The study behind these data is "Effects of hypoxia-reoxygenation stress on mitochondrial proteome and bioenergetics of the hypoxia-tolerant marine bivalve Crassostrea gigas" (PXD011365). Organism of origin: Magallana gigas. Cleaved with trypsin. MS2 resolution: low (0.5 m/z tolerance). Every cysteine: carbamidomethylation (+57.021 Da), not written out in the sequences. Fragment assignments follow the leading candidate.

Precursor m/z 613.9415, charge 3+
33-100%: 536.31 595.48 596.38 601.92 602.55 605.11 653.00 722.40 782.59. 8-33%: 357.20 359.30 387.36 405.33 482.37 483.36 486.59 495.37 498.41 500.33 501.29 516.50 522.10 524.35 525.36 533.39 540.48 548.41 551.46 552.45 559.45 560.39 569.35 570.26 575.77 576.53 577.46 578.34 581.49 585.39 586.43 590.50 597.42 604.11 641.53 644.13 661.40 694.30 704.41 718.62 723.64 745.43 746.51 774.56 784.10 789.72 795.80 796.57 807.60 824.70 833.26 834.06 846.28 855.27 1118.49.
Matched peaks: 405.33 [y3], 536.31 [y4], 722.40 [y5], 548.41 [y9++], 641.53 [y10++], 745.43 [b6], 1118.49 [b10], 653.00 [b11++], 718.62 [b12++], 704.41 [y5-H2O]
Putative peptide: DPAQFWTSGQWMTER
Est. probability: 90%
Calculated mass: 1838.8046 Da
Error: -1.1 ppm
Intensity explained: 17%
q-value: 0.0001